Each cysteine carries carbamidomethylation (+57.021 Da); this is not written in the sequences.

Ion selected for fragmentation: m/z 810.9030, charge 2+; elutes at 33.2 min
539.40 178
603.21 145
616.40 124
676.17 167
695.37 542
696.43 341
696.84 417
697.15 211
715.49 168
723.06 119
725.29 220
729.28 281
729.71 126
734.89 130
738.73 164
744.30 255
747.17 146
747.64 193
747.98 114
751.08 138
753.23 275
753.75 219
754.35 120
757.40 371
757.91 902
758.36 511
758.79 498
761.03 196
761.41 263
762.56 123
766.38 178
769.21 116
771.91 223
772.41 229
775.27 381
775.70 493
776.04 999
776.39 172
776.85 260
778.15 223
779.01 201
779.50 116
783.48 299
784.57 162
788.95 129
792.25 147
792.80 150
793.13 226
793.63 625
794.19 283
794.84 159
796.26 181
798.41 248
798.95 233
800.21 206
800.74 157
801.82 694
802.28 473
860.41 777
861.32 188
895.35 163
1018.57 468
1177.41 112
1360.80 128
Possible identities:
1. YPLTQSAPSTQNSAR 0.90
Modified residues: none | Formula: C68H109N21O25 | Mass error: +0.7 ppm | Measured neutral mass: 1619.791 Da | Order not shown by the fragments: Y1-P2, L3-Q5, S6-A7, P8-S9, T10-R15
Peak assignments: b5 (603.21), y6 (676.17), b7-NH3 (744.30), b7 (761.41), b7 isotope (762.56), parent-H2O^2+ (801.82), y8 (860.41), y8 isotope (861.32), y10 (1018.57), y13 (1360.80)

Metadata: organism=Arabidopsis thaliana. Recorded for this sample: strain: Col-0; material: seedlings; time: 12 days growth; extract: Strep-Tactin affinity purification of TST-AGO1 complexes. The proteins were cleaved with trypsin. Acquisition details: instrument Orbitrap Fusion, fragmentation CID. Fragments were measured at unit resolution, so match them within 0.5 m/z.